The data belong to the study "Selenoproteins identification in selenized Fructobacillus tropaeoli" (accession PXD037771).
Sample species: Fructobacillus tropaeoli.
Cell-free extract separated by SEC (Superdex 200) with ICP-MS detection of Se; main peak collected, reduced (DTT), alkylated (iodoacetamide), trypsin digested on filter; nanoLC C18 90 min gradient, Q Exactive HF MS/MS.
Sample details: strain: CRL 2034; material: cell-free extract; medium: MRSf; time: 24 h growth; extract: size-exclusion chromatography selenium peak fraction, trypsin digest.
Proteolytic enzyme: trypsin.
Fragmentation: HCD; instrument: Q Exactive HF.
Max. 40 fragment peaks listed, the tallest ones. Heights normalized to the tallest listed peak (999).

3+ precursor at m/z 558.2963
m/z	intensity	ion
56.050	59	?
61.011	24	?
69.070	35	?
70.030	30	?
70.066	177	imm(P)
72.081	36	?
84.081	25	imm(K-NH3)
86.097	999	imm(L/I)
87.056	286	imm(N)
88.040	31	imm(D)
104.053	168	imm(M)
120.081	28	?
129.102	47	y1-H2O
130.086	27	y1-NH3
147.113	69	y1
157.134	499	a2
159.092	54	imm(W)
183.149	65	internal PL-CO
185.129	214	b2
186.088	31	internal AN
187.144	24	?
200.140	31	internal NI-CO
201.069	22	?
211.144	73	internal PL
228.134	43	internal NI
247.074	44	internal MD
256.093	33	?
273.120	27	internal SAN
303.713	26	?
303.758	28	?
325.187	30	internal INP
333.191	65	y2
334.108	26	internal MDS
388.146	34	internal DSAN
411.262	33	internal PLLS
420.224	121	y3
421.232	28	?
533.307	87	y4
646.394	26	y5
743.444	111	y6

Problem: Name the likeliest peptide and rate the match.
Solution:
#1 ALMDSANINPLLSWK	99%

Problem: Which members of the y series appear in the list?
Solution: y1, y2, y3, y4, y5 and y6.

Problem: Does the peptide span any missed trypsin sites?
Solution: It has none.

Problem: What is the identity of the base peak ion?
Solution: m/z 86.097 = imm(L/I); the immonium ion of leucine or isoleucine.